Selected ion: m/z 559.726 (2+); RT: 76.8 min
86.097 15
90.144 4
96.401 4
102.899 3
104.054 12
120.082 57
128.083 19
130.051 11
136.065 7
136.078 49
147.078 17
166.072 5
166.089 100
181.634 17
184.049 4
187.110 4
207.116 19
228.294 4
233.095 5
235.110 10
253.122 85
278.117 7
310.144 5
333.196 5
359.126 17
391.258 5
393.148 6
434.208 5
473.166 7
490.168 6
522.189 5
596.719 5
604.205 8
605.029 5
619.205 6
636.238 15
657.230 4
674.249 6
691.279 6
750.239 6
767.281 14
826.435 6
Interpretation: YNDENMVSF
Estimated confidence: very strong, 99%
Elemental formula: C48H67N11O18S
Backbone bonds with an ion: 7 of 8
Observed mass: 1117.437 Da
Order not fixed by the main ion series: Y1-N2
Peak identities: [(104.054, "M immonium"), (120.082, "F immonium"), (136.078, "Y immonium"), (166.089, "y1"), (187.110, "internal VS"), (235.110, "y2-H2O"), (253.122, "y2"), (278.117, "b2"), (359.126, "internal NDE"), (393.148, "b3"), (473.166, "internal NDEN"), (490.168, "internal DENM"), (522.189, "b4"), (619.205, "b5-NH3"), (636.238, "b5"), (767.281, "b6")]

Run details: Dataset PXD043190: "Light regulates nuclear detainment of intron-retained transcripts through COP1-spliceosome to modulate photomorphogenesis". The sample was taken from Arabidopsis thaliana. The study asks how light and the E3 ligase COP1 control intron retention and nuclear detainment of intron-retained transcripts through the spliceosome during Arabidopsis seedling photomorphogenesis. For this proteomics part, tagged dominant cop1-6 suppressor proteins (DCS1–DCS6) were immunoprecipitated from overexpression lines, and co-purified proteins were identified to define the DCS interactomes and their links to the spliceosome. Sample conditions: genotype: DCS1 overexpression (YFP tag); treatment: immunoprecipitation bait DCS1 (YFP tag). Protease used: trypsin. Peptides were fragmented with HCD and the spectra were recorded on Orbitrap Fusion.